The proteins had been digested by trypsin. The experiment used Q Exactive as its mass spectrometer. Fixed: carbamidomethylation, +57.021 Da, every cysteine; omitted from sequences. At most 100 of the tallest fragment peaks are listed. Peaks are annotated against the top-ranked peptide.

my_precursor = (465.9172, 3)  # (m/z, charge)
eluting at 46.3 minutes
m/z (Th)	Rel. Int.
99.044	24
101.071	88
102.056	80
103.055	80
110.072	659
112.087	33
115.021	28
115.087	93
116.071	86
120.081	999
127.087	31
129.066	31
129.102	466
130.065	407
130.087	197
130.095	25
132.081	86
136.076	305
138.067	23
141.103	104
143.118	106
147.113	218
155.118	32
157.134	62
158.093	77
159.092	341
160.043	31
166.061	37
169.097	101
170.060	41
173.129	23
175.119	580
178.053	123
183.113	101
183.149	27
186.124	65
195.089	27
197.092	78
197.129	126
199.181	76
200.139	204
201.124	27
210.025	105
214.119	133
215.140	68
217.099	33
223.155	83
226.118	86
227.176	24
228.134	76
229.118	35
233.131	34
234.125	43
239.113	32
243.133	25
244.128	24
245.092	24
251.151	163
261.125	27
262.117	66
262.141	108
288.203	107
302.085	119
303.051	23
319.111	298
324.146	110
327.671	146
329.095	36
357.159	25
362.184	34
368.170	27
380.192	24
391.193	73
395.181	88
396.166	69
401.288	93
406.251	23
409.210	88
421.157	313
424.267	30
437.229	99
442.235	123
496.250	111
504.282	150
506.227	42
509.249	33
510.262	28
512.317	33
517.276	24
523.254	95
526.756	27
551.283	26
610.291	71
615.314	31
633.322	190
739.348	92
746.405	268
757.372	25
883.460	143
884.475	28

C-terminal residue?
That is arginine (R).

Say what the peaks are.
ion	m/z
y1	175.119
y3	391.193
y4	504.282
y5	633.322
y6	746.405
y7	883.460
y7^2	442.235
b2	214.119
y1-17	158.093
y4-17^2	244.128
y5-18	615.314
y8-17^2	526.756
b2-17	197.092
a2	186.124
HLE-18 internal	362.184
HLE internal	380.192
LWH internal	437.229
E immonium	102.056
H immonium	110.072
R-17 immonium	112.087
W immonium	159.092

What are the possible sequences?
VNLWHLEITDR
Posterior probability: 99%
Alternative assignments: none in contention

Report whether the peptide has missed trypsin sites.
It has none.

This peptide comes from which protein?
Serine/threonine-protein phosphatase 2A 55 kDa regulatory subunit B delta isoform (ppp2r2d, Q7ZX64), residues 200 to 210 (shared; other genes: 7).

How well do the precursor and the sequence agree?
m/z calculated: 465.9175. Resulting error: -0.6 ppm.

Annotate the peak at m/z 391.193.
The signal at m/z 391.193 is annotated y3: the last 3 residues (TDR), charge 1+.